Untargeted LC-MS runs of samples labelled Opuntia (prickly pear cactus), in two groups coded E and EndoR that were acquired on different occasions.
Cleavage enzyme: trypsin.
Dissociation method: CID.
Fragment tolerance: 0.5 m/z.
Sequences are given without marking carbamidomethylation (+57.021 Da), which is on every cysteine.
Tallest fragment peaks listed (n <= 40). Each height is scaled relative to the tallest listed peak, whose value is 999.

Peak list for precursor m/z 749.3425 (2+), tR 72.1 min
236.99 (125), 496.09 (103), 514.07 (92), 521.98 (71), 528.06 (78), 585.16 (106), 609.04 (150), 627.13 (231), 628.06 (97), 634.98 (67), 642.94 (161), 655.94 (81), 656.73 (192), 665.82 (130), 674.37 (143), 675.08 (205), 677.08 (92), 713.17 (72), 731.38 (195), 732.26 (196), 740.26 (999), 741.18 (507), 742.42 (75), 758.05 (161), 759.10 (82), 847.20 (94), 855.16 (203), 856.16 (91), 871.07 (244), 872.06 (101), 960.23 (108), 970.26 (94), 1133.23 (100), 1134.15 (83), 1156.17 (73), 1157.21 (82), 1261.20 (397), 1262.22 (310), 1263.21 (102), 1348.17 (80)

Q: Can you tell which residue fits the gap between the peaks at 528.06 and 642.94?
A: gap=114.88; residue=aspartate (D); residue mass=115.03

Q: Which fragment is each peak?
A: 236.99 [y(2)], 528.06 [y(4)], 642.94 [y(5)], 758.05 [y(6)], 871.07 [y(7)], 1156.17 [y(10)], 514.07 [b(5)], 627.13 [b(6)], 855.16 [b(8)], 970.26 [b(9)], 1133.23 [b(10)], 1261.20 [b(11)], 1348.17 [b(12)], 496.09 [b(5)-H2O], 609.04 [b(6)-H2O], 628.06 [b(6) isotope], 759.10 [y(6) isotope], 856.16 [b(8) isotope], 872.06 [y(7) isotope], 1134.15 [b(10) isotope], 1262.22 [b(11) isotope]

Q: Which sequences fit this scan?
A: VIEGDLLDDYQSM
Posterior probability: 99%

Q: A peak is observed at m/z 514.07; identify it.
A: m/z: 514.07 | Ion: b(5) | Description: the first 5 residues (VIEGD), charge 1+

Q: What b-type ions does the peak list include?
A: b5, b6, b8, b9, b10, b11 and b12.

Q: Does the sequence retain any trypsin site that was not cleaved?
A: None.